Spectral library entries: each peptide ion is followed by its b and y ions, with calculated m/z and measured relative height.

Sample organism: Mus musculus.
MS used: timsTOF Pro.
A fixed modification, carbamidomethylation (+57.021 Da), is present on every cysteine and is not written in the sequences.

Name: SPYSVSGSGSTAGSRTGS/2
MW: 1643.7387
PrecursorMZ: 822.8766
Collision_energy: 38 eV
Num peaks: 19
348.1554 44 b3
420.2201 25 y4
435.1874 32 b4
507.2521 29 y5
534.2559 41 b5
564.2736 30 y6
621.2878 55 b6
635.3107 23 y7
678.3093 32 b7
736.3584 14 y8
765.3414 50 b8
822.3628 15 b9
823.3904 100 y9
880.4119 50 y10
909.3948 25 b10
967.4439 30 y11
1010.4425 31 b11
1024.4653 29 y12
1081.4796 20 b12

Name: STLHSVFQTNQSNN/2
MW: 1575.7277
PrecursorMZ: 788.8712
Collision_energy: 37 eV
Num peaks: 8
334.1357 100 y3
439.2299 96 b4
526.2620 77 b5
576.2372 13 y5
625.3304 96 b6
772.3988 80 b7
900.4574 70 b8
1001.5051 81 b9

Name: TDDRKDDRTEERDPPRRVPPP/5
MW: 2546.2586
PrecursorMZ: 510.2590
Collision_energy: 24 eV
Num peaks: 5
458.2798 83 y8++
616.3049 49 b5
616.7787 73 b10++
731.3318 100 b6
846.3588 63 b7

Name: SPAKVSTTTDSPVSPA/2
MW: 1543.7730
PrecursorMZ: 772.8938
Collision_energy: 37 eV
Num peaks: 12
373.2082 56 y4
470.2609 96 y5
483.2926 81 b5
557.2930 45 y6
570.3246 48 b6
671.3723 55 b7
772.4199 62 b8
773.3676 100 y8
874.4153 69 y9
975.4630 41 y10
988.4946 47 b10
1075.5266 27 b11

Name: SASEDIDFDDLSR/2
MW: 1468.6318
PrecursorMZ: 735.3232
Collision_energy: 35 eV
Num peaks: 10
375.1510 72 b4
375.2350 48 y3
490.1780 91 b5
490.2620 47 y4
605.2889 100 y5
718.2890 36 b7
752.3574 57 y6
867.3843 61 y7
980.4683 63 y8
1095.4952 51 y9

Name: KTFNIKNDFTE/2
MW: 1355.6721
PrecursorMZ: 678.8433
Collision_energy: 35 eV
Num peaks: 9
377.2183 81 b3
491.2613 100 b4
604.3453 64 b5
625.2464 67 y5
732.4403 34 b6
753.3414 39 y6
846.4832 87 b7
961.5101 63 b8
980.4683 73 y8

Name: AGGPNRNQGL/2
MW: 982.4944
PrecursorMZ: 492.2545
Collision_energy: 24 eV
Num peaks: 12
317.1819 21 y3
397.1830 32 b5
431.2249 9 y4
553.2841 21 b6
587.3260 58 y5
667.3270 100 b7
701.3689 29 y6
795.3856 69 b8
798.4217 54 y7
852.4071 49 b9
855.4431 17 y8
912.4646 51 y9

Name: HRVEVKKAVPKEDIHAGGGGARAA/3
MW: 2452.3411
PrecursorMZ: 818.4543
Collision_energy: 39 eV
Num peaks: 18
393.2357 55 b3
474.7905 50 b8++
524.3247 33 b9++
559.2947 26 y7
616.3162 100 y8
621.3467 31 b5
687.3533 57 y9
703.8604 57 y15++
749.4417 70 b6
815.4754 50 b14++
824.4122 50 y10
884.0048 56 b15++
917.0081 71 y19++
919.5234 70 b16++
937.4962 44 y11
976.5449 38 b18++
1047.6422 57 b9
1052.5232 23 y12

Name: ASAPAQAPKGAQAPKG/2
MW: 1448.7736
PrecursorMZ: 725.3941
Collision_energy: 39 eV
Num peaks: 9
301.1870 66 y3
372.2242 94 y4
500.2827 56 y5
526.2620 100 b6
597.2991 46 b7
628.3413 33 y7
853.4890 43 y9
924.5261 32 y10
1078.5640 55 b12

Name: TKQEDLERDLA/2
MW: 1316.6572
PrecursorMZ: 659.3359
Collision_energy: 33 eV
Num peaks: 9
358.2085 100 b3
474.2671 71 y4
487.2511 51 b4
603.3097 12 y5
715.3621 57 b6
716.3937 28 y6
831.4207 68 y7
960.4633 43 y8
1088.5219 67 y9

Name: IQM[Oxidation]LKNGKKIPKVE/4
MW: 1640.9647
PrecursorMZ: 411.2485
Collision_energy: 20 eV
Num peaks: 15
315.6858 39 b5++
357.2314 49 y6++
375.2238 33 y3
389.1853 44 b3
472.2766 100 y4
502.2694 12 b4
506.8111 52 y9++
529.3130 26 b9++
585.3607 50 y5
585.8550 37 b10++
627.4006 71 y11++
630.3643 39 b5
698.4289 33 b12++
713.4556 29 y6
801.4287 14 b7